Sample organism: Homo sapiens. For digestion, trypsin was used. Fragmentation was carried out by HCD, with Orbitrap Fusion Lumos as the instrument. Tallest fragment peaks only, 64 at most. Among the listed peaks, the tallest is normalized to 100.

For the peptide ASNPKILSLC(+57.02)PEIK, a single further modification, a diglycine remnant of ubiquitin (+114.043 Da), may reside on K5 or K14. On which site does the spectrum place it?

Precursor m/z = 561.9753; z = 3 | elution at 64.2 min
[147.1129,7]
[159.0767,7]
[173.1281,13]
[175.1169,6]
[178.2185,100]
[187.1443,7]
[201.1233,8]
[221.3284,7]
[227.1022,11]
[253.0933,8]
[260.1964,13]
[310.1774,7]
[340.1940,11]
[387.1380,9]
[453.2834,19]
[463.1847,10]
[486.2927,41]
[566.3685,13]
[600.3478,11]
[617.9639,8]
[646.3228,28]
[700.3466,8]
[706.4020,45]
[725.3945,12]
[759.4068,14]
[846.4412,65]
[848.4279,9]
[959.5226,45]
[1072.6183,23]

It is K5, and not K14, that fits y4 at 486.2927, y7 at 846.4412 and y8 at 959.5226. Site: K5. Peptide: ASNPK(+114.04)ILSLC(+57.02)PEIK.

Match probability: 0.99
Peak labels: y7 = 846.4412 | y8 = 959.5226 | y11++ = 706.4020 | y4 = 486.2927 | y5 = 646.3228 | int(PK(+114.04)I) = 453.2834 | y6 = 759.4068 | y2 = 260.1964 | int(PK(+114.04)IL) = 566.3685 | int(LS-CO) = 173.1281 | b6 = 725.3945 | int(PE) = 227.1022 | int(LS) = 201.1233 | y1 = 147.1129 | b2 = 159.0767